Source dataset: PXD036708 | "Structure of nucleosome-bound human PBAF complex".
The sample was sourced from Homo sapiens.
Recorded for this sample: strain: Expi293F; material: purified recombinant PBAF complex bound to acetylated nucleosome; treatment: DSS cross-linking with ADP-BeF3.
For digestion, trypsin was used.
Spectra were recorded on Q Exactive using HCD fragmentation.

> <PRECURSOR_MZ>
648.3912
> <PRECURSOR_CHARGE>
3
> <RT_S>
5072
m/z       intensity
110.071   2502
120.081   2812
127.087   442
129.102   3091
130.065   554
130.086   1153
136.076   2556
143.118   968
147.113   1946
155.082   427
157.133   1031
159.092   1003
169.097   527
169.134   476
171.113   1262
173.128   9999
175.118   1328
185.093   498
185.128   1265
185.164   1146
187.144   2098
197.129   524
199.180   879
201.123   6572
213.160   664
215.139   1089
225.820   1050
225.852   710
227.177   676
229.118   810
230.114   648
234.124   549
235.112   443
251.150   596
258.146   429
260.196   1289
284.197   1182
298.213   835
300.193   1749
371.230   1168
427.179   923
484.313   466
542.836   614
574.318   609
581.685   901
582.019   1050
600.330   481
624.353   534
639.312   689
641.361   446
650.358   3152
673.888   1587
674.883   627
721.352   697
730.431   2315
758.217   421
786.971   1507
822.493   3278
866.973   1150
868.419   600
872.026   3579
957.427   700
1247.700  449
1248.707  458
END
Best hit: SLVALLVETQMKKLEIK (confidence 99%)
Monoisotopic mass: 1942.1537 Da | Mass error: -1.0 ppm | Share of listed intensity explained: 63% | Cleavages seen: 8 of 16 | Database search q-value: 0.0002 | Observed mass: 1942.152 Da | Residues whose order the peaks leave open: S1-L2, E8-E15
Peak annotations:
| m/z | ion |
|---|---|
| 173.128 | a2+ |
| 201.123 | b2+ |
| 872.026 | y15++ |
| 822.493 | y14++ |
| 129.102 | y1-H2O+ |
| 730.431 | y12++ |
| 147.113 | y1+ |
| 300.193 | b3+ |
| 673.888 | y11++ |
| 786.971 | y13++ |
| 260.196 | y2+ |
| 185.128 | int(AL) |
| 171.113 | int(VA) |
| 284.197 | int(LVA) |
| 371.230 | b4+ |
| 130.086 | y1-NH3+ |
| 185.164 | int(LV-CO) |
| 582.019 | y15+++ iso1 |
| 157.133 | int(AL-CO) |
| 143.118 | int(VA-CO) |
| 581.685 | y15+++ |
| 199.180 | int(LL-CO) |
| 298.213 | int(ALL) |
| 229.118 | int(VE) |
| 227.177 | int(LL) |
| 213.160 | int(LV) |
| 230.114 | int(TQ) |
| 624.353 | y10++ |
| 484.313 | b5+ |
| 1248.707 | y10+ iso1 |
| 1247.700 | y10+ |